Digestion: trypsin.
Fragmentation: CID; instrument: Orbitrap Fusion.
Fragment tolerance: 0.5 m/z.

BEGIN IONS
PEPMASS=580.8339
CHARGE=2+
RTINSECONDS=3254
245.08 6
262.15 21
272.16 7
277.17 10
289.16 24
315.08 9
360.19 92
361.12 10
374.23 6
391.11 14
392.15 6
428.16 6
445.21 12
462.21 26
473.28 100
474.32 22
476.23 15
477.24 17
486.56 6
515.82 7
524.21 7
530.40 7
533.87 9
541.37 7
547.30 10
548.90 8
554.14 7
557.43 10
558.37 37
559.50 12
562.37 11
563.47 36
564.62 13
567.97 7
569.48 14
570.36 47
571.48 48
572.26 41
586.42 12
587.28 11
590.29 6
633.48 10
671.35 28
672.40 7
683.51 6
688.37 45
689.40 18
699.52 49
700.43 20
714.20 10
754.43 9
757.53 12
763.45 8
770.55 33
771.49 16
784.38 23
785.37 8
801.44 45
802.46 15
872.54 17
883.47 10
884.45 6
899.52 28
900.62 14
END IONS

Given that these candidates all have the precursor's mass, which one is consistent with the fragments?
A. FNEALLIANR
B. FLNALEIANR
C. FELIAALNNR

FNEALLIANR, listed as A.

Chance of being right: 99%
Assignments: 289.16 (y2) | 360.19 (y3) | 473.28 (y4) | 586.42 (y5) | 699.52 (y6) | 770.55 (y7) | 899.52 (y8) | 262.15 (b2) | 391.11 (b3) | 462.21 (b4) | 688.37 (b6) | 801.44 (b7) | 872.54 (b8) | 272.16 (y2-NH3) | 245.08 (b2-NH3) | 374.23 (b3-NH3) | 445.21 (b4-NH3) | 671.35 (b6-NH3) | 784.38 (b7-NH3) | 547.30 (a5) | 571.48 (precursor-H2O(2+)) | 361.12 (y3+i) | 474.32 (y4+i) | 672.40 (b6-NH3+i) | 689.40 (b6+i) | 700.43 (y6+i) | 771.49 (y7+i) | 785.37 (b7-NH3+i) | 802.46 (b7+i) | 900.62 (y8+i)